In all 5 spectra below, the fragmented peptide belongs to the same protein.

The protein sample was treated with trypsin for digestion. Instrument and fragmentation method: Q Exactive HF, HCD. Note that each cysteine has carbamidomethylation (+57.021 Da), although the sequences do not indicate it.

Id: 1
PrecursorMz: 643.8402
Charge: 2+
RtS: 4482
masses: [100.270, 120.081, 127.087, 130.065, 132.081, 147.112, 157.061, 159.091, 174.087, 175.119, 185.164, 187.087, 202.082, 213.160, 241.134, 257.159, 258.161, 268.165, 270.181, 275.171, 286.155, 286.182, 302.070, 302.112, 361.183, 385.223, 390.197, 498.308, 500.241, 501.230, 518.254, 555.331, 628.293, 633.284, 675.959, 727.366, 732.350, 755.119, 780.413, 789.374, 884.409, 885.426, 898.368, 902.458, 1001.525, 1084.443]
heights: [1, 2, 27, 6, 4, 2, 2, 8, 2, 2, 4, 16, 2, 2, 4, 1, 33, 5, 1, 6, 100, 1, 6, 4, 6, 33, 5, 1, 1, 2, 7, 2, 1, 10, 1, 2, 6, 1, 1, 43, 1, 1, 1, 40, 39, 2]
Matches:
1. VWVIGVDQDQK (confident)
Peak assignments:
y1 147.112
imm. W 159.091
internal VI-CO 185.164
internal VI 213.160
y2-H2O 257.159
a2 258.161
internal VIG 270.181
y2 275.171
b2 286.155
b3 385.223
y3 390.197
b4 498.308
y4-H2O 500.241
y4-NH3 501.230
y4 518.254
b5 555.331
y5 633.284
y6 732.350
y7 789.374
y8-NH3 885.426
y8 902.458
y9 1001.525

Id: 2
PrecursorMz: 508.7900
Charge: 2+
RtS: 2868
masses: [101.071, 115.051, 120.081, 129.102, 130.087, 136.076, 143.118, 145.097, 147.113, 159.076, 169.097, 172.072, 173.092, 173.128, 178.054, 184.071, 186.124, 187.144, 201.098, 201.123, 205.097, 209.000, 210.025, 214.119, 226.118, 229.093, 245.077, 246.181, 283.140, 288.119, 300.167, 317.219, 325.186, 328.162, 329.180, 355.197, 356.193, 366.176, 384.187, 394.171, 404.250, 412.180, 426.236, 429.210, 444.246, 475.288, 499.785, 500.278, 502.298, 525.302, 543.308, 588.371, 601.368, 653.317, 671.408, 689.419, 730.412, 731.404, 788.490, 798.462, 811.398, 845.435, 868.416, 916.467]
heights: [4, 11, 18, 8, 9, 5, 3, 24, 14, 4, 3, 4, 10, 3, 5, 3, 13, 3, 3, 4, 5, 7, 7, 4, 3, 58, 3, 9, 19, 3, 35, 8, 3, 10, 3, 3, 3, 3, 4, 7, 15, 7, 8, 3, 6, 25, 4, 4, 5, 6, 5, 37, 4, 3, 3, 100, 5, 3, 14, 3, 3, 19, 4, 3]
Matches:
1. GGNVTLASAVK (confident)
Peak assignments:
b2 115.051
y1-H2O 129.102
y1-NH3 130.087
y1 147.113
internal AS 159.076
internal GN 172.072
internal VT-CO 173.128
internal NV-CO 186.124
a3 201.098
internal VT 201.123
internal NV 214.119
b3 229.093
y2 246.181
a4 300.167
y3 317.219
b4 328.162
internal ASAV 329.180
y4 404.250
b5-NH3 412.180
b5 429.210
y5 475.288
precursor-H2O++ 499.785
precursor-NH3++ 500.278
y6 588.371
y7-H2O 671.408
y7 689.419
y8 788.490

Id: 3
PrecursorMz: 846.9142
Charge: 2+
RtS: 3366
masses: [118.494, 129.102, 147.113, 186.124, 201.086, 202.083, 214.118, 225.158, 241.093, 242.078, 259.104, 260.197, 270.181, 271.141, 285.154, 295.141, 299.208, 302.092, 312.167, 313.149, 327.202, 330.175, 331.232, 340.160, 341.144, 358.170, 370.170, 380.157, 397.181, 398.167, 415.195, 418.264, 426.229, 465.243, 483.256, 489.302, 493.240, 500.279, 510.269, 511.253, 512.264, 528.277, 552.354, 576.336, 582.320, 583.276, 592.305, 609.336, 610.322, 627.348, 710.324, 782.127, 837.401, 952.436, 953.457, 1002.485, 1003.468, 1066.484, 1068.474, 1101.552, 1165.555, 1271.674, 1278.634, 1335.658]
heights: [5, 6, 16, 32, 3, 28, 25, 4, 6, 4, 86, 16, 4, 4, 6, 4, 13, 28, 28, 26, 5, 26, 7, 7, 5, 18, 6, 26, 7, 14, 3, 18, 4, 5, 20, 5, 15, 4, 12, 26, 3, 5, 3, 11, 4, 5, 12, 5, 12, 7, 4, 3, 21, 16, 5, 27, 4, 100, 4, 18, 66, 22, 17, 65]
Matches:
1. SNGVGLVNDNM(ox)SASALK (confident)
Peak assignments:
y1-H2O 129.102
y1 147.113
internal VN-CO 186.124
b2 202.083
internal VN 214.118
b3-H2O 241.093
b3-NH3 242.078
b3 259.104
y2 260.197
internal VGL 270.181
internal NGV 271.141
internal LVN 327.202
a4 330.175
y3 331.232
b4-H2O 340.160
b4-NH3 341.144
b4 358.170
b5-H2O 397.181
b5-NH3 398.167
b5 415.195
y4 418.264
y5 489.302
a6 500.279
b6-H2O 510.269
b6-NH3 511.253
b6 528.277
y6 576.336
y11++ 583.276
b7-H2O 609.336
b7-NH3 610.322
b7 627.348
y8 837.401
y9 952.436
y10-CH4SO 1002.485
y10 1066.484
y11-CH4SO 1101.552
y11 1165.555
y12 1278.634
y13 1335.658

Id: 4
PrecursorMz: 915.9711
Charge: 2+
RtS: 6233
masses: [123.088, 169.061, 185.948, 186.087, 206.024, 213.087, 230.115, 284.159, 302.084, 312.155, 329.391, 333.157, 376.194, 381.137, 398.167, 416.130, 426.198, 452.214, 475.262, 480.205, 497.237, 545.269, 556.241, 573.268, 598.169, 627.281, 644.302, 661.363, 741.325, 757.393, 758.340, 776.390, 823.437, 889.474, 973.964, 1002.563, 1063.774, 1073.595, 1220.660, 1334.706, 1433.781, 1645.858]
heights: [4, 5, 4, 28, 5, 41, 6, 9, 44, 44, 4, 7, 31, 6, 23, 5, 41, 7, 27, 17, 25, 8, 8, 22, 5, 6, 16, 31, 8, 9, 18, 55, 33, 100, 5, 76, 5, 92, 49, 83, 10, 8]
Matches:
1. ANPDVNFAIIDSVVSNR (confident)
Peak assignments:
b2-NH3 169.061
b2 186.087
internal PD 213.087
internal PDV 312.155
internal NFA 333.157
y3 376.194
b4-NH3 381.137
b4 398.167
internal NPDV 426.198
y4 475.262
b5-NH3 480.205
b5 497.237
internal PDVNF 573.268
internal PDVNFA 644.302
y6 661.363
b7-NH3 741.325
b7 758.340
y7 776.390
y15++ 823.437
y8 889.474
y9 1002.563
y10 1073.595
y11 1220.660
y12 1334.706
y13 1433.781
y15 1645.858

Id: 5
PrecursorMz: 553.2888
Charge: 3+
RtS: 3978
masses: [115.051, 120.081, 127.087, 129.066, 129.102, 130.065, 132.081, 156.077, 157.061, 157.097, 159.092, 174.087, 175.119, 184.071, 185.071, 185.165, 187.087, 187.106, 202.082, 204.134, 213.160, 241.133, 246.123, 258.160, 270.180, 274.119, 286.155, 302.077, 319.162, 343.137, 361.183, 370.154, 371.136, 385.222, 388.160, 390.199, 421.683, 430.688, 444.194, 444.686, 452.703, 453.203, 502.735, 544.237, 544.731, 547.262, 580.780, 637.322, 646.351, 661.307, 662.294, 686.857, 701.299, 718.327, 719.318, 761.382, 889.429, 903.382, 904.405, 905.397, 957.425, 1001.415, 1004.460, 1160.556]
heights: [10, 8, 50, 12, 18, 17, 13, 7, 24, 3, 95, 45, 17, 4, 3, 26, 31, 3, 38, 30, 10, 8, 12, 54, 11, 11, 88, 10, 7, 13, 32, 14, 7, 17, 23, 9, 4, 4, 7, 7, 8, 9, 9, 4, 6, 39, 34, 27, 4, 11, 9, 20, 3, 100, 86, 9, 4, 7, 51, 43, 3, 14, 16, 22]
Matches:
1. VWVIGVDQDQKADGK (confident)
Peak assignments:
y1-H2O 129.102
imm. W 159.092
y4-NH3++ 187.087
y2-NH3 187.106
y2 204.134
a2 258.160
internal VIG 270.180
b2 286.155
y3 319.162
b3 385.222
y4 390.199
y9++ 502.735
y11++ 580.780
y12++ 637.322
y6 646.351
y13++ 686.857
y7 761.382
y8 889.429
y9 1004.460
y11 1160.556

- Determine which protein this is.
  BMP family ABC transporter substrate-binding protein (BSQ49_11380, A0A3Q8CY96, Liquorilactobacillus hordei).

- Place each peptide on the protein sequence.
  ANPDVNFAIIDSVVSNR (117-133), VWVIGVDQDQK (248-258), VWVIGVDQDQKADGK (248-262), GGNVTLASAVK (265-275), SNGVGLVNDNMSASALK (305-321).

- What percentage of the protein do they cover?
  Coverage: 60 of 340 residues, 18%.